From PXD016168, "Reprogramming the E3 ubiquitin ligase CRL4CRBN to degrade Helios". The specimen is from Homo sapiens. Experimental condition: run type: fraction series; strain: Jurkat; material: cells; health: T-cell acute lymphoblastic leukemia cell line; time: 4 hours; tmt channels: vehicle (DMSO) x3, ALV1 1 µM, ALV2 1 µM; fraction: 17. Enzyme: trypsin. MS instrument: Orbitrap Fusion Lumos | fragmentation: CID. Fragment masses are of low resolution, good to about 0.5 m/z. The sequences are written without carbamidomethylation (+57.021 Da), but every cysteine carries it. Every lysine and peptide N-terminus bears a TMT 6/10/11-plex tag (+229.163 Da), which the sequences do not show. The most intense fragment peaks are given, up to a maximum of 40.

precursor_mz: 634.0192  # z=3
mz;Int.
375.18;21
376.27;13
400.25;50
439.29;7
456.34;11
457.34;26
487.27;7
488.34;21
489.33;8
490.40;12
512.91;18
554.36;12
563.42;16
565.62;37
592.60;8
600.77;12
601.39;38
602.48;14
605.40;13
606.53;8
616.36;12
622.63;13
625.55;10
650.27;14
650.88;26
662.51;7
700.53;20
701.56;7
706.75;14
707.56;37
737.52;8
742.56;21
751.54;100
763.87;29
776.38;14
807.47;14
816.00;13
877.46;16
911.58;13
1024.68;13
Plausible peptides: {"LM[Oxidation]DPPSNEAVLLSIR": "good, 90%"}
Formula: C80[13C]4H143N20[15N]O26S; Theoretical neutral mass: 1899.0338 Da; Precursor error: +1.0 ppm; Explained intensity: 37%; Cleavages seen: 8 of 14; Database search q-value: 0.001; Source protein: ATP-dependent DNA/RNA helicase DHX36 (DHX36, Q9H2U1); Precursor neutral mass: 1899.036 Da
Assignments: 375.18 = y3, 400.25 = b5^2, 488.34 = y4, 489.33 = y4 isotope, 490.40 = b2, 565.62 = b8^2, 600.77 = b9^2, 601.39 = y5, 602.48 = y5 isotope, 605.40 = b3, 650.27 = b10^2, 700.53 = y6, 701.56 = y6 isotope, 706.75 = b11^2